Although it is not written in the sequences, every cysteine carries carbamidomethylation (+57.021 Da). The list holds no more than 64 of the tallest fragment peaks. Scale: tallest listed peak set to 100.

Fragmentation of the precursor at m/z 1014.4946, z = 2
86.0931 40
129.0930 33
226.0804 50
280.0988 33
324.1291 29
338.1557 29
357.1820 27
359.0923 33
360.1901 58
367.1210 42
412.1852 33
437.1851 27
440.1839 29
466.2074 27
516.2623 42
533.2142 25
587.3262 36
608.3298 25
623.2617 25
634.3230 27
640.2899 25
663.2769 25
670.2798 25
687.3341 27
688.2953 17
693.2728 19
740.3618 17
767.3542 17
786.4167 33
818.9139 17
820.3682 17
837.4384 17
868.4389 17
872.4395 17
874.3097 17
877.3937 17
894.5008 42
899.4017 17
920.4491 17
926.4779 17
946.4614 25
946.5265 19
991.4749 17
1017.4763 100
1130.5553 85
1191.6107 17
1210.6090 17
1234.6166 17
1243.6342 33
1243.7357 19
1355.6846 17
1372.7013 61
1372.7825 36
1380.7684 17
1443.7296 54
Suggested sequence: GVADNQAEIIACVGNFHGR [90%]
Elemental formula: C85H134N28O28S
Calculated mass: 2026.9643 Da
Mass error: +5.1 ppm
Intensity explained: 27%
Backbone bonds with an ion: 7 of 18
Taxon: Bacillus subtilis
Measured neutral mass: 2026.975 Da
Peaks accounted for: 1017.4763 y9, 1130.5553 y10, 1372.7013 y12, 1443.7296 y13, 516.2623 y4, 1243.6342 y11, 440.1839 b5-NH3, 687.3341 y6

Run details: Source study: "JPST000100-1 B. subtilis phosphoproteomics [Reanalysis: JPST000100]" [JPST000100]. The sample was sourced from Bacillus subtilis. Sample conditions: extract: phosphopeptide enrichment. Protein cleavage by trypsin. For these measurements the instrument was TripleTOF 5600.